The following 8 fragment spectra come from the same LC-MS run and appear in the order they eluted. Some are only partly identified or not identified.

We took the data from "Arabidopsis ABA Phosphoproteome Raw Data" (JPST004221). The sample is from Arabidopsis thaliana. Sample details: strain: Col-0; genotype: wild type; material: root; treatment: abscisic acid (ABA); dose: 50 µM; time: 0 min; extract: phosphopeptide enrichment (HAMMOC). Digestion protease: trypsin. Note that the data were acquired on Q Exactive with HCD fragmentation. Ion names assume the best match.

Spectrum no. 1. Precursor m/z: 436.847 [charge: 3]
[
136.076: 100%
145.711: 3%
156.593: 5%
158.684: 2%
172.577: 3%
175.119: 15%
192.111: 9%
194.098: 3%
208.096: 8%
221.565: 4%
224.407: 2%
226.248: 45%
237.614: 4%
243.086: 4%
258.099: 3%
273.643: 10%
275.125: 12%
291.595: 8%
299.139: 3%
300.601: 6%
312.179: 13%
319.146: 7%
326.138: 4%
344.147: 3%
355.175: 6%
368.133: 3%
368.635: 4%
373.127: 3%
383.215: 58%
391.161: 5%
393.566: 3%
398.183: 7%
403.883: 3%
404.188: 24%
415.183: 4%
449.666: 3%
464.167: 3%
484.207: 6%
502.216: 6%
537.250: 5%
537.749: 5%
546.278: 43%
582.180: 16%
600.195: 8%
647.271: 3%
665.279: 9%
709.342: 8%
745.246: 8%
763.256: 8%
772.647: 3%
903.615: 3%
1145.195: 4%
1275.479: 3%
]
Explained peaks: 175.119 is y1 +R, 312.179 is y2 +H, 156.593 is y2++, 383.215 is y3 +A, 192.111 is y3++, 546.278 is y4 +Y, 273.643 is y4++, 709.342 is y5 +Y, 355.175 is y5++, 391.161 is y9+++, 275.125 is b2 +HH, 221.565 is b3++ +S[Phospho], 600.195 is b5 +AS, 300.601 is b5++, 763.256 is b6 +Y, 537.250 is y9-H3PO4++, 344.147 is b3-H3PO4, 172.577 is b3-H3PO4++, 415.183 is b4-H3PO4, 208.096 is b4-H3PO4++, 502.216 is b5-H3PO4, 582.180 is b5-H2O, 291.595 is b5-H2O++, 665.279 is b6-H3PO4, 745.246 is b6-H2O, 373.127 is b6-H2O++, 404.188 is precursor-H3PO4+++, 136.076 is imm(Y), 537.749 is y9-H3PO4++ M+1
Peptide candidates:
- HHS[Phospho]ASYYAHR [firm]
Matched intensity: 76%

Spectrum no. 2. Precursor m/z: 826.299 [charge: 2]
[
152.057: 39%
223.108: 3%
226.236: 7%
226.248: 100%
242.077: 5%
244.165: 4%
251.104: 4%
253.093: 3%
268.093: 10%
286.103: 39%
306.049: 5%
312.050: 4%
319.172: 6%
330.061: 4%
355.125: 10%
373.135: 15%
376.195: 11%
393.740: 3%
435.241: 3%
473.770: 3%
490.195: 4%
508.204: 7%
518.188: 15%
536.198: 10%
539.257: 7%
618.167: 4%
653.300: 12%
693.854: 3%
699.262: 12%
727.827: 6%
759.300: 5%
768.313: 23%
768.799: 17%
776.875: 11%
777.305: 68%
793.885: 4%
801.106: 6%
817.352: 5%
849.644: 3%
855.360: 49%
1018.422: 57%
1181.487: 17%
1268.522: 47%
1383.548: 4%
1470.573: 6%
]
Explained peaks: 319.172 is y3 +GSR, 376.195 is y4 +G, 539.257 is y5 +Y, 653.300 is y6 +N, 855.360 is y8 +SD, 1018.422 is y9 +Y, 1181.487 is y10 +Y, 1268.522 is y11 +S, 1383.548 is y12 +D, 1470.573 is y13 +S, 286.103 is b3-H3PO4, 373.135 is b4-H3PO4, 536.198 is b5-H3PO4, 699.262 is b6-H3PO4, 777.305 is precursor-H3PO4++, 223.108 is internal-SY-CO, 251.104 is internal-SY
Peptide candidates:
- T[Phospho]SDSYYSDNYGGSR [good]
- TS[Phospho]DSYYSDNYGGSR [speculative]
The peaks do not settle the modification site.
Matched intensity: 54%

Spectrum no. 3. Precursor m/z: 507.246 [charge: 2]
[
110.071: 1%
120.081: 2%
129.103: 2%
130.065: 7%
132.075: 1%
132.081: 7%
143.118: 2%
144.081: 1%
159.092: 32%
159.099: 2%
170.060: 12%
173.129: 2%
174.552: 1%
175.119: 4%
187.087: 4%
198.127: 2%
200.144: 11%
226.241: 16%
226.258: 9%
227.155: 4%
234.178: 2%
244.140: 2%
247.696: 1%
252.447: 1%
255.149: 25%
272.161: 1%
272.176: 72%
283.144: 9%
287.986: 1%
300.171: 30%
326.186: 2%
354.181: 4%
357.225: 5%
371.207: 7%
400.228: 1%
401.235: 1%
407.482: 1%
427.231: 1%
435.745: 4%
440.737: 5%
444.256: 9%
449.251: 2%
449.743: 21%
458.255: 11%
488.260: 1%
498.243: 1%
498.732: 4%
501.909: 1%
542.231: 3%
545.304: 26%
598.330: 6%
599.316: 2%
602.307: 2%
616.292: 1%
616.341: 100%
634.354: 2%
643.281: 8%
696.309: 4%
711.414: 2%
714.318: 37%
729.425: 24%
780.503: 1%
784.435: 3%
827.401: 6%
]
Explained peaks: 175.119 is y1 +R, 542.231 is y4 +SLS[Phospho], 643.281 is y5 +T, 714.318 is y6 +A, 827.401 is y7 +L, 300.171 is b2 +WL, 371.207 is b3 +A, 244.140 is y2-H3PO4, 357.225 is y3-H3PO4, 444.256 is y4-H3PO4, 545.304 is y5-H3PO4, 616.341 is y6-H3PO4, 696.309 is y6-H2O, 729.425 is y7-H3PO4, 272.176 is a2, 458.255 is precursor-H3PO4++, 498.243 is precursor-H2O++, 498.732 is precursor-NH3++, 159.092 is imm(W)
Peptide candidates:
- WLATSLS[Phospho]R [firm]
Matched intensity: 67%

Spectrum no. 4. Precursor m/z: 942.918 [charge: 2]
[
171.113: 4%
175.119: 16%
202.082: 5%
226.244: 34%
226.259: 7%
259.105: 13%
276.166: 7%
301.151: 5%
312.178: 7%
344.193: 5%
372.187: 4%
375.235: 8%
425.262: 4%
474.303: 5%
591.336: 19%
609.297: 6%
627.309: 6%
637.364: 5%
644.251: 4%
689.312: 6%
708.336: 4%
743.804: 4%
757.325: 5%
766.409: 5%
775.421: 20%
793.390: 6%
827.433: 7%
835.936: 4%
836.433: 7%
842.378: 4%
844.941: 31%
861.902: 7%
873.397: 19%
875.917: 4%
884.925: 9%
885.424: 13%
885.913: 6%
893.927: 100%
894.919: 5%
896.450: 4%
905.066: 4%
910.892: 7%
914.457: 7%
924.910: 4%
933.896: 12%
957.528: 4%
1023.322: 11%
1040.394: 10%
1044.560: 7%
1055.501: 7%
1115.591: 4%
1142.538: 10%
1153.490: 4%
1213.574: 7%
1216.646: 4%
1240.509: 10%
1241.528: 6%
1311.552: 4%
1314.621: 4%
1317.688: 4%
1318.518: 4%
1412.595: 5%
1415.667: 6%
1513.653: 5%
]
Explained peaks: 175.119 is y1 +R, 312.178 is y2 +H, 425.262 is y3 +L, 689.312 is y5 +PS[Phospho], 873.397 is y7 +PS, 1040.394 is y8 +S[Phospho], 1153.490 is y9 +L, 1240.509 is y10 +S, 1311.552 is y11 +A, 1412.595 is y12 +T, 1513.653 is y13 +T, 757.325 is y13++, 842.378 is y15++ +GL, 202.082 is b2 +SN, 259.105 is b3 +G, 372.187 is b4 +L, 591.336 is y5-H3PO4, 775.421 is y7-H3PO4, 1055.501 is y9-H3PO4, 1142.538 is y10-H3PO4, 1213.574 is y11-H3PO4, 1314.621 is y12-H3PO4, 1415.667 is y13-H3PO4, 708.336 is y13-H3PO4++, 793.390 is y15-H3PO4++, 627.309 is b7-H2O, 827.433 is b9-H2O, 914.457 is b10-H3PO4, 344.193 is a4, 893.927 is precursor-H3PO4++, 171.113 is internal-GL
Peptide candidates:
- SNGLTTASLS[Phospho]PSPS[Phospho]LHR [firm]
Matched intensity: 57%

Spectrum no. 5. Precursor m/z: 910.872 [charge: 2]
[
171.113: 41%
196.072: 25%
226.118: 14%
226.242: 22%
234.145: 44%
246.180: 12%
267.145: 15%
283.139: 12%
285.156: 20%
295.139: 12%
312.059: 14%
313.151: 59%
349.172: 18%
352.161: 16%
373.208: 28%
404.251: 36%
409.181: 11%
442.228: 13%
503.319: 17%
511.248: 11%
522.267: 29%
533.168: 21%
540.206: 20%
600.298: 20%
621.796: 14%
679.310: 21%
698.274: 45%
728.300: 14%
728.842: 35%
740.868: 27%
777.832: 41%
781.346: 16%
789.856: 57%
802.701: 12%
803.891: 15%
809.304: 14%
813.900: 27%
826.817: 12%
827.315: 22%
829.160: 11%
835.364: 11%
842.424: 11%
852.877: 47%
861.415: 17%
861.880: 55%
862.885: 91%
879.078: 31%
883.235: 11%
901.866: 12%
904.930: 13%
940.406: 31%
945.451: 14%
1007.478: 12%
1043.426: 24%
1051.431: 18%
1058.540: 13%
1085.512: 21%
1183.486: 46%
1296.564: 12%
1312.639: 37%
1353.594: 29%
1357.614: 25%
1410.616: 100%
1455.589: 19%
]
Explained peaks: 373.208 is y3 +PEK, 540.206 is y4 +S[Phospho], 698.274 is y6 +SA, 827.315 is y7 +E, 940.406 is y8 +L, 1183.486 is y10 +DQ, 1296.564 is y11 +L, 1353.594 is y12 +G, 1410.616 is y13 +G, 312.059 is b3 +GSS[Phospho], 442.228 is y4-H3PO4, 600.298 is y6-H3PO4, 809.304 is y7-H2O, 842.424 is y8-H3PO4, 1051.431 is y9-NH3, 1085.512 is y10-H3PO4, 1312.639 is y13-H3PO4, 789.856 is y15-H3PO4++, 313.151 is b4-H3PO4, 861.880 is precursor-H3PO4++, 901.866 is precursor-H2O++, 171.113 is internal-GL
Peptide candidates:
- GSS[Phospho]VGGLDQLESAS[Phospho]PEK [fair]
- GS[Phospho]SVGGLDQLESAS[Phospho]PEK [speculative]
The peaks do not settle the modification site.

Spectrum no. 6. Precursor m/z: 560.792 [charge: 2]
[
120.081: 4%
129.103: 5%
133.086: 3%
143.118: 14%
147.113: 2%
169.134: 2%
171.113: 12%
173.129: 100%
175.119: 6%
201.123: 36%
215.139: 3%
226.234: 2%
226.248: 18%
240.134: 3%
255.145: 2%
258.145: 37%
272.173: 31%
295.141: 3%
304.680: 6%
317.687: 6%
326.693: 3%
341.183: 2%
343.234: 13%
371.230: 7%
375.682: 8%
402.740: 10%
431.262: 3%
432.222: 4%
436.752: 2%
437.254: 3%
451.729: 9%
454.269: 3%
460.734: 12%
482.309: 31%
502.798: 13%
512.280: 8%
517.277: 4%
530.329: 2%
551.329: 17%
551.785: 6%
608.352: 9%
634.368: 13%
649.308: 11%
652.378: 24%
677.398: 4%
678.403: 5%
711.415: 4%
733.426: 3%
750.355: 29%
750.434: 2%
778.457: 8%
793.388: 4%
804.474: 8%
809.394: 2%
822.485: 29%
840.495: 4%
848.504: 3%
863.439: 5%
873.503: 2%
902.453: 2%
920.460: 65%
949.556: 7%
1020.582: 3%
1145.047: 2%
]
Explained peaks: 175.119 is y1 +R, 272.173 is y2 +P, 482.309 is y4 +PI, 649.308 is y5 +S[Phospho], 750.355 is y6 +T, 375.682 is y6++, 863.439 is y7 +L, 432.222 is y7++, 920.460 is y8 +G, 460.734 is y8++, 517.277 is y9++ +L, 201.123 is b2 +SL, 258.145 is b3 +G, 371.230 is b4 +L, 255.145 is y2-NH3, 551.329 is y5-H3PO4, 652.378 is y6-H3PO4, 326.693 is y6-H3PO4++, 822.485 is y8-H3PO4, 902.453 is y8-H2O, 451.729 is y8-H2O++, 240.134 is b3-H2O, 454.269 is b5-H2O, 173.129 is a2, 343.234 is a4, 551.785 is precursor-H2O++, 143.118 is internal-LG-CO, 171.113 is internal-LG, 215.139 is internal-LT
Peptide candidates:
- SLGLTS[Phospho]PIPR [firm]
Matched intensity: 75%

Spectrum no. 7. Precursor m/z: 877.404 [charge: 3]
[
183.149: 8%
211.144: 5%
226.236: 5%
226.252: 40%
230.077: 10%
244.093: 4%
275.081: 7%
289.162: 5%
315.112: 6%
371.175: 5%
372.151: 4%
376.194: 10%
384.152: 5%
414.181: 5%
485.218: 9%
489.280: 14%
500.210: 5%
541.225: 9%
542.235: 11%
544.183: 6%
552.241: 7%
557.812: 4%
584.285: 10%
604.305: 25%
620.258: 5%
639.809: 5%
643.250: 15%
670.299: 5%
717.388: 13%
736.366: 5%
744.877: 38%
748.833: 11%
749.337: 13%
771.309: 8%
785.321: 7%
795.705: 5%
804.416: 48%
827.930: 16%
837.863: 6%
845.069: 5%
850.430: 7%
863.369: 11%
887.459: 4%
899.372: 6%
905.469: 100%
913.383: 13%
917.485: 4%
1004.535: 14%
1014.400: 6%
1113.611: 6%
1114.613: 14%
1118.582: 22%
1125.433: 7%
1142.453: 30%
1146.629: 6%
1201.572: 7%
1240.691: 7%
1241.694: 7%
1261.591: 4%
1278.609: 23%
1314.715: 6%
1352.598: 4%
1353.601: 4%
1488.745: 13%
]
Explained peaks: 289.162 is y2 +NR, 376.194 is y3 +S, 489.280 is y4 +L, 604.305 is y5 +D, 717.388 is y6 +L, 804.416 is y7 +S, 905.469 is y8 +T, 1004.535 is y9 +V, 1118.582 is y10 +N, 1278.609 is y11 +C[Carbamidomethyl], 639.809 is y11++, 1488.745 is y13 +PL, 744.877 is y13++, 230.077 is b2 +DN, 384.152 is b4 +PG, 544.183 is b5 +C[Carbamidomethyl], 643.250 is b6 +V, 771.309 is b7 +Q, 899.372 is b8 +Q, 1014.400 is b9 +D, 1142.453 is b10 +Q, 1352.598 is b12 +PL, 887.459 is y8-H2O, 1261.591 is y11-NH3, 736.366 is y13-NH3++, 1125.433 is b10-NH3, 183.149 is internal-PL-CO, 211.144 is internal-PL, 244.093 is internal-QD, 275.081 is internal-C[Carbamidomethyl]N, 315.112 is internal-PGC[Carbamidomethyl], 371.175 is internal-PLC[Carbamidomethyl], 372.151 is internal-QQD, 414.181 is internal-PGC[Carbamidomethyl]V, 485.218 is internal-PLC[Carbamidomethyl]N, 500.210 is internal-QQDQ, 542.235 is internal-PGC[Carbamidomethyl]VQ, 584.285 is internal-PLC[Carbamidomethyl]NV, 670.299 is internal-PGC[Carbamidomethyl]VQQ, 1353.601 is b12 M+1
Peptide candidates:
- DNPGC[Carbamidomethyl]VQQDQPLC[Carbamidomethyl]NVTSLDLSNR [firm]
Matched intensity: 71%

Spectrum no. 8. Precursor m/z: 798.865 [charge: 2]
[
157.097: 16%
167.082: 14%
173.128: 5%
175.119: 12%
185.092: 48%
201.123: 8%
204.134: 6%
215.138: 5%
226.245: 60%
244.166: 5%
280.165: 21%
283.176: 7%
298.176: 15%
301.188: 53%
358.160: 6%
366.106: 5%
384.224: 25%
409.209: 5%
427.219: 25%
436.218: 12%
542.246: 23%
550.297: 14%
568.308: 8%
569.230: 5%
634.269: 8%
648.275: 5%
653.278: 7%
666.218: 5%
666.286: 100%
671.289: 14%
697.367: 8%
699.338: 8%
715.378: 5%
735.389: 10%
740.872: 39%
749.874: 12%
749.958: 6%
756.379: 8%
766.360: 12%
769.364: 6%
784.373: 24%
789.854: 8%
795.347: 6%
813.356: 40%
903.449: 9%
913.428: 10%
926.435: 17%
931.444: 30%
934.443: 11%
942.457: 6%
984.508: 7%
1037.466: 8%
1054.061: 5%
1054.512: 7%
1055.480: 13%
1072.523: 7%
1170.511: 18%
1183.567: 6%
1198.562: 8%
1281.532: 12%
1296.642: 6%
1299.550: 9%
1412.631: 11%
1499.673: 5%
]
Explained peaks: 204.134 is y2 +GK, 301.188 is y3 +P, 569.230 is y5 +ST[Phospho], 666.286 is y6 +P, 813.356 is y7 +F, 926.435 is y8 +L, 1055.480 is y9 +E, 1170.511 is y10 +D, 1299.550 is y11 +E, 1412.631 is y12 +I, 1499.673 is y13 +S, 185.092 is b2 +PS, 298.176 is b3 +I, 427.219 is b4 +E, 542.246 is b5 +D, 671.289 is b6 +E, 784.373 is b7 +L, 931.444 is b8 +F, 283.176 is y3-H2O, 384.224 is y4-H3PO4, 568.308 is y6-H3PO4, 648.275 is y6-H2O, 715.378 is y7-H3PO4, 795.347 is y7-H2O, 1037.466 is y9-H2O, 1072.523 is y10-H3PO4, 1281.532 is y11-H2O, 167.082 is b2-H2O, 280.165 is b3-H2O, 409.209 is b4-H2O, 653.278 is b6-H2O, 766.360 is b7-H2O, 913.428 is b8-H2O, 1198.562 is b11-H3PO4, 157.097 is a2, 756.379 is a7, 903.449 is a8, 749.874 is precursor-H3PO4++, 789.854 is precursor-H2O++, 173.128 is internal-SI-CO, 201.123 is internal-SI, 358.160 is internal-IED, 366.106 is internal-PST[Phospho]
Peptide candidates:
- PSIEDELFPST[Phospho]PGK [good]
- PSIEDELFPS[Phospho]TPGK [speculative]
The peaks do not settle the modification site.
Matched intensity: 74%